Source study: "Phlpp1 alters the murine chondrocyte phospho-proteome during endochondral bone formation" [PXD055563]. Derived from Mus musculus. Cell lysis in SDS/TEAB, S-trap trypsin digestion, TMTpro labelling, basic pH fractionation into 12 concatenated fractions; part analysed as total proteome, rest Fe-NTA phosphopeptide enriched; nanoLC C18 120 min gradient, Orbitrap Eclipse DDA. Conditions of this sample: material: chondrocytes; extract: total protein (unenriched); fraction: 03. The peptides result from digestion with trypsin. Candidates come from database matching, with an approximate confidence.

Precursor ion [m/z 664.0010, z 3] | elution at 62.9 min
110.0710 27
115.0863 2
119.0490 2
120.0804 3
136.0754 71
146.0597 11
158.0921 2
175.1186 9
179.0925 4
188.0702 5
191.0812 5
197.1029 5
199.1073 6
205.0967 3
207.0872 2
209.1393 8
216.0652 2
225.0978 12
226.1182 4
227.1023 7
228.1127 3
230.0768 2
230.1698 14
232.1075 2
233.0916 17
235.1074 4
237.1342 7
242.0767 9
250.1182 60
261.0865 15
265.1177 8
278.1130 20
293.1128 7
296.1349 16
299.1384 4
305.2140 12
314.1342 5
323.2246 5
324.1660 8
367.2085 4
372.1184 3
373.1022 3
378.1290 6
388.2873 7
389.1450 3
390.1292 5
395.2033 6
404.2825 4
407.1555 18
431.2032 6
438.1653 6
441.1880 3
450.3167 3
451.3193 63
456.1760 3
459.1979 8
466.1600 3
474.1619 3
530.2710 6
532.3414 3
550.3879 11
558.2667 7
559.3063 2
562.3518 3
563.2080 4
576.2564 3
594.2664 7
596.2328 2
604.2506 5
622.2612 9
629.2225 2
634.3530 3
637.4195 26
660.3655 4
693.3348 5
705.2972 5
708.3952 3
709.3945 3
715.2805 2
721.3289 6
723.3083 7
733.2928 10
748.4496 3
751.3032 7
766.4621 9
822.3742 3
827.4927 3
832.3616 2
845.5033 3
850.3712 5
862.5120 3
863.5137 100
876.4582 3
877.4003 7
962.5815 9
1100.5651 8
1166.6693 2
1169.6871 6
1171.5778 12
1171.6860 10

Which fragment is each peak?
451.3193 is y1 +K(+304.21), 550.3879 is y2 +V, 637.4195 is y3 +S, 766.4621 is y4 +E, 863.5137 is y5 +P, 962.5815 is y6 +V, 278.1130 is b2 +NY, 407.1555 is b3 +E, 748.4496 is y4-H2O, 845.5033 is y5-H2O, 261.0865 is b2-NH3, 389.1450 is b3-H2O, 390.1292 is b3-NH3, 604.2506 is b10-NH3 2+, 250.1182 is a2, 197.1029 is int(SH-CO), 199.1073 is int(PE-CO), 207.0872 is int(SH-H2O), 209.1393 is int(HV-CO), 225.0978 is int(SH), 227.1023 is int(PE), 235.1074 is int(YA), 237.1342 is int(HV), 265.1177 is int(YE-CO), 293.1128 is int(YE), 296.1349 is int(ASH), 314.1342 is int(PES), 324.1660 is int(SHV), 395.2033 is int(ASHV), 438.1653 is int(YEY-H2O), 456.1760 is int(YEY), 459.1979 is int(YASH), 110.0710 is imm(H), 136.0754 is imm(Y), 305.2140 is tag ion

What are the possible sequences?
NYEYYASHVPESVK(+304.21) [very high, 99%]

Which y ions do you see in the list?
y1, y2, y3, y4, y5 and y6.